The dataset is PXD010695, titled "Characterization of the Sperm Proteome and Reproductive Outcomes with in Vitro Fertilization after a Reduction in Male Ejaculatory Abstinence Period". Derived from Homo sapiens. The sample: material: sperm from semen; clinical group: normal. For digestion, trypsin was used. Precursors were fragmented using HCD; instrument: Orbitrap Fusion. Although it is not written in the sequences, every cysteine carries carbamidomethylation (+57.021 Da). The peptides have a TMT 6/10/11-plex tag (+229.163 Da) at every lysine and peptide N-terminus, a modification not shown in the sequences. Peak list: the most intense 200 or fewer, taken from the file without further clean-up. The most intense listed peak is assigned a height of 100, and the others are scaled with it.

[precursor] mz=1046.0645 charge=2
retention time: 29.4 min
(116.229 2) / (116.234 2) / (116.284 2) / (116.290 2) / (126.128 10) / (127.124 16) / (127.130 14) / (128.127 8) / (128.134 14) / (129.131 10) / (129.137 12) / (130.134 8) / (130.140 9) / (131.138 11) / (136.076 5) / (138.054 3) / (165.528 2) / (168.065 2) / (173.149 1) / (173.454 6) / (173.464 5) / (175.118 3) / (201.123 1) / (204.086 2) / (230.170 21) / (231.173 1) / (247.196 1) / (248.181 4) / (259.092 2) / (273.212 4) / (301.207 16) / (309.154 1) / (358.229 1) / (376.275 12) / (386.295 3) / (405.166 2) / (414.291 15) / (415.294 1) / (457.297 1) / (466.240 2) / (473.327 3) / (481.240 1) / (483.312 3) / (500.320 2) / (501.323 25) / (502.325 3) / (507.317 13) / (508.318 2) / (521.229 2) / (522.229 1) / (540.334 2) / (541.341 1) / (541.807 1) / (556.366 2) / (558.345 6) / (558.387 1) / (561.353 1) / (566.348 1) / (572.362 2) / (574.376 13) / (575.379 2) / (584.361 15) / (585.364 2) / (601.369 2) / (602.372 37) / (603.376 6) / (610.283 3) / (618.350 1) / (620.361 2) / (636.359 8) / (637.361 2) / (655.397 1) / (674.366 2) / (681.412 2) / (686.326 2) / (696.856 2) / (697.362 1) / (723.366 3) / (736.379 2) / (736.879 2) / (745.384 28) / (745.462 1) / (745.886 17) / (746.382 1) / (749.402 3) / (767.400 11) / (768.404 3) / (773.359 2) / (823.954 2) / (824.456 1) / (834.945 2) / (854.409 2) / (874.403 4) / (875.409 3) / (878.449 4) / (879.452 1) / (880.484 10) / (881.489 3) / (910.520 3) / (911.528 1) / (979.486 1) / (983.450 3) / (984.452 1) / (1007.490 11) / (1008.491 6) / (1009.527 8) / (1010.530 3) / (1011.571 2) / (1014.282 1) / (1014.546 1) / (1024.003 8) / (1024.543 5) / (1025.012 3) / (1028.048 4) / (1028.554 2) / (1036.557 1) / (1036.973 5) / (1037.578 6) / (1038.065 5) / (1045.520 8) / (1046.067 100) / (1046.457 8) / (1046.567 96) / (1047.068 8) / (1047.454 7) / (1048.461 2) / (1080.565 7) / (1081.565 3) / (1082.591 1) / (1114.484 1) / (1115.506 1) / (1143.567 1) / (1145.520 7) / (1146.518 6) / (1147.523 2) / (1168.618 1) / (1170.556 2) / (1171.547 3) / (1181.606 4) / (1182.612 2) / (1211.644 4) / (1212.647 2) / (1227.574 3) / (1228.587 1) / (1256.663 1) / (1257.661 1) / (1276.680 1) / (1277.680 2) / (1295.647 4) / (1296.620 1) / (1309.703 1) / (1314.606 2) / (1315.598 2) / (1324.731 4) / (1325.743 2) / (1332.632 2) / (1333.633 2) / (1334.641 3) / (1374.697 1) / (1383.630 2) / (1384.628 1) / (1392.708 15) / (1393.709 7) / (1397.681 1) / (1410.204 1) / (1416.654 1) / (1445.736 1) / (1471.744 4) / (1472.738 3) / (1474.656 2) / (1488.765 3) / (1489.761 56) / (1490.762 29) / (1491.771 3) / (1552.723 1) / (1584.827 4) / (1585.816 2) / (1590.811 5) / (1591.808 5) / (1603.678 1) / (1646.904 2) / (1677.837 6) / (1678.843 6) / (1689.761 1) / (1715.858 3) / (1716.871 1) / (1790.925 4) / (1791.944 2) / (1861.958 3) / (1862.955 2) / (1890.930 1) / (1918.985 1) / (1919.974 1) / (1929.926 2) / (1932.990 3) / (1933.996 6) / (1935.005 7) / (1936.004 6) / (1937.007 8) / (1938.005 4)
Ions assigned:
376.275  y1
507.317  y2
636.359  y3
767.400  y4
880.484  y5
1009.527  y6
1080.565  y7
1181.606  y8
1295.647  y9
1392.708  y10
696.856  y10++
1489.761  y11
745.384  y11++
1590.811  y12
1677.837  y13
1790.925  y14
301.207  b1
414.291  b2
501.323  b3
602.372  b4
910.520  b7
1011.571  b8
1211.644  b10
1324.731  b11
1584.827  b13
1715.858  b14
618.350  y3-H2O
1374.697  y10-H2O
1471.744  y11-H2O
736.379  y11-H2O++
483.312  b3-H2O
584.361  b4-H2O
681.412  b5-H2O
273.212  a1
386.295  a2
473.327  a3
574.376  a4
1046.067  precursor++
201.123  internal-LS
309.154  internal-PPN
481.240  internal-PPNTA
610.283  internal-PPNTAE
230.170  whole tag
126.128  reporter
127.124  reporter
127.130  reporter
128.127  reporter
128.134  reporter
129.131  reporter
129.137  reporter
130.134  reporter
130.140  reporter
131.138  reporter
231.173  whole tag isotope
415.294  b2 isotope
502.325  b3 isotope
508.318  y2 isotope
575.379  a4 isotope
585.364  b4-H2O isotope
603.376  b4 isotope
637.361  y3 isotope
697.362  y10++ isotope
736.879  y11-H2O++ isotope
745.886  y11++ isotope
746.382  y11++ 2nd isotope
768.404  y4 isotope
881.489  y5 isotope
911.528  b7 isotope
1010.530  y6 isotope
1046.567  precursor++ isotope
1047.068  precursor++ 2nd isotope
1081.565  y7 isotope
1182.612  y8 isotope
1212.647  b10 isotope
1325.743  b11 isotope
1393.709  y10 isotope
1472.738  y11-H2O isotope
1490.762  y11 isotope
1491.771  y11 2nd isotope
1591.808  y12 isotope
1678.843  y13 isotope
1716.871  b14 isotope
Peptide call: ALSTPPNTAELMEMK, almost certain, 99%
Mass error: -0.6 ppm; Bond coverage: 14 of 14; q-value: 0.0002; Protein match: Dynein axonemal heavy chain 7 (DNAH7, Q8WXX0); Protein's organism: Homo sapiens; Neutral mass: 2090.114 Da; Order not fixed by the main ion series: none